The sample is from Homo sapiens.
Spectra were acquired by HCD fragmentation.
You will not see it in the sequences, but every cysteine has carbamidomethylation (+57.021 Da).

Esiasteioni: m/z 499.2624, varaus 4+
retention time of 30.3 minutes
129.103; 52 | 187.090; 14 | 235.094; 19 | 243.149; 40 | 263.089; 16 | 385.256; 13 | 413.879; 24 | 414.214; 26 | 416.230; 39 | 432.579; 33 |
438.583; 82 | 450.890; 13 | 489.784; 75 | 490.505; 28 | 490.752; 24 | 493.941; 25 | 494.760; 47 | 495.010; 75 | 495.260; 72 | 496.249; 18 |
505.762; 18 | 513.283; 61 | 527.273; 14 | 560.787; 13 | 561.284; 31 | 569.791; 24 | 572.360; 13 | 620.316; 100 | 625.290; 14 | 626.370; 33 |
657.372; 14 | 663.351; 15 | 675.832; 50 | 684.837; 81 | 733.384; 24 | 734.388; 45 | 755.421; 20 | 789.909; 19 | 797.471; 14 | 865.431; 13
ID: KWTPLETQEKEEGYKK (90%)
Calculated monoisotopic mass: 1993.0157 Da; Protein: Polypeptide N-acetylgalactosaminyltransferase 6 (GALNT6, Q8NCL4); Protein positions: 124-139; Precursor neutral mass: 1993.020 Da; Order taken from the database: K1-T3, E9-K16
Annotation:
- y10++, 620.32
- y11++, 684.84
- precursor-NH3++++, 495.01
- precursor-NH3++++ 13C, 495.26
- b4, 513.28
- y1-H2O, 129.10
- y11-H2O++, 675.83
- precursor-H2O++++, 494.76
- b3, 416.23
- b5, 626.37
- y9-NH3++, 561.28
- y10+++ 13C, 414.21
- y10+++, 413.88
- y9++, 569.79
- y13++, 789.91
- y8++, 505.76
- y9-H2O++, 560.79